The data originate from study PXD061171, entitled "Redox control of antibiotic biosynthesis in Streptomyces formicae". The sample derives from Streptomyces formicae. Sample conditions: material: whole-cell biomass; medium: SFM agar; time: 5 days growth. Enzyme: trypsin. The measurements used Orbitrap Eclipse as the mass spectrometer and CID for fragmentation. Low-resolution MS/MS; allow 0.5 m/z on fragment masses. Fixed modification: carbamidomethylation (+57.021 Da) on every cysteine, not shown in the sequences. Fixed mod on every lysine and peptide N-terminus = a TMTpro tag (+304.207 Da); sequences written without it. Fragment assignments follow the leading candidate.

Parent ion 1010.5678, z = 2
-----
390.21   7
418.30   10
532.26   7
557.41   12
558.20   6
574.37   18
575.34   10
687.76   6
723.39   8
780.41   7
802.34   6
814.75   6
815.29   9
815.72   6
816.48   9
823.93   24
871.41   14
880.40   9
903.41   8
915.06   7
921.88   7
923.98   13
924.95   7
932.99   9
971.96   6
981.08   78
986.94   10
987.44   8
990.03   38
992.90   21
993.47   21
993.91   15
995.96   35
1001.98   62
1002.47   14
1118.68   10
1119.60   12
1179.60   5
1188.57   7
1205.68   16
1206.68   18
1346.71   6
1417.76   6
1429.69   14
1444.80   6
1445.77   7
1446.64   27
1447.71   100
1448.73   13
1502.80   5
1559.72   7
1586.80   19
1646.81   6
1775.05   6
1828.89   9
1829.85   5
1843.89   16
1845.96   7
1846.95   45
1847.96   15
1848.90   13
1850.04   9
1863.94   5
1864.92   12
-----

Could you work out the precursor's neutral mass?
Neutral mass: 2019.121 Da; formula: (m/z − 1.00728) × 2.

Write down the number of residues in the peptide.
Number of residues: 18.

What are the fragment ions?
390.21 -> a1, 418.30 -> b1, 557.41 -> b2-NH3, 574.37 -> b2, 815.29 -> y9, 1001.98 -> precursor-H2O++, 1002.47 -> precursor-NH3++, 1118.68 -> b8, 1188.57 -> b9-NH3, 1205.68 -> b9, 1429.69 -> y16-NH3, 1444.80 -> b12, 1446.64 -> y16, 1828.89 -> b17-NH3, 1829.85 -> b17-NH3 isotope, 1845.96 -> b17

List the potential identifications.
IRPGGGLYSPAAGGSLSR
Chance of being right: 99%
Alternatives: none close

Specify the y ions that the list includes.
y9 and y16.

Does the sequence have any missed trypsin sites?
No missed sites.

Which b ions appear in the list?
b1, b2, b8, b9, b12 and b17.